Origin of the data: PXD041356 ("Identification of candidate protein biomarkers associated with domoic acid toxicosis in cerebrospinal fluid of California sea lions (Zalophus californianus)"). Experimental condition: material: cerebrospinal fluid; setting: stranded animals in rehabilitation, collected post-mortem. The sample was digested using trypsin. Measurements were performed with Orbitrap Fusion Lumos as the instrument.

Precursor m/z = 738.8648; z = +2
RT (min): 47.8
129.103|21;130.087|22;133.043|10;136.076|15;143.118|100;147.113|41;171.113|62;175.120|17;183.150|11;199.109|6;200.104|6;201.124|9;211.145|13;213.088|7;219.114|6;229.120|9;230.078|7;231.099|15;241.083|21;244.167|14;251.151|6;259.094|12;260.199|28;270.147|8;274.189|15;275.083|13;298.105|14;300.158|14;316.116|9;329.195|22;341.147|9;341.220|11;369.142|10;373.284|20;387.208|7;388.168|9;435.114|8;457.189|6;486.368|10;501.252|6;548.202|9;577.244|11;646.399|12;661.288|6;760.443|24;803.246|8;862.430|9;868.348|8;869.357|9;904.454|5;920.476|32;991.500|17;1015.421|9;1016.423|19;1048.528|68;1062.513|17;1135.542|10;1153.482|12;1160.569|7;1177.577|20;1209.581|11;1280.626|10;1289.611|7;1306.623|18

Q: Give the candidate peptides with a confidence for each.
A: AVEEGAC(cam)NC(cam)LLLK - 99%

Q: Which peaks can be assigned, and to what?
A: 129.103: y1-H2O | 130.087: y1-NH3 | 133.043: imm(C(cam)) | 143.118: a2 | 147.113: y1 | 171.113: b2 | 201.124: internal-VE-CO | 229.120: internal-VE | 231.099: internal-EE-CO | 241.083: internal-EE-H2O | 259.094: internal-EE | 260.199: y2 | 275.083: internal-C(cam)N | 298.105: internal-EEG-H2O | 300.158: b3 | 316.116: internal-EEG | 373.284: y3 | 387.208: internal-C(cam)LL | 388.168: internal-NC(cam)L | 435.114: internal-C(cam)NC(cam) | 486.368: y4 | 501.252: internal-NC(cam)LL | 548.202: internal-C(cam)NC(cam)L | 646.399: y5 | 760.443: y6 | 920.476: y7 | 1048.528: y9 | 1177.577: y10 | 1306.623: y11
Apparently also in the isolation window: TPAFAESVTEGDVR (2+), giving 175.120: y1 | 199.109: b2 | 270.147: b3 | 274.189: y2 | 862.430: y8 | 1062.513: y10 | 1209.581: y11 | 1280.626: y12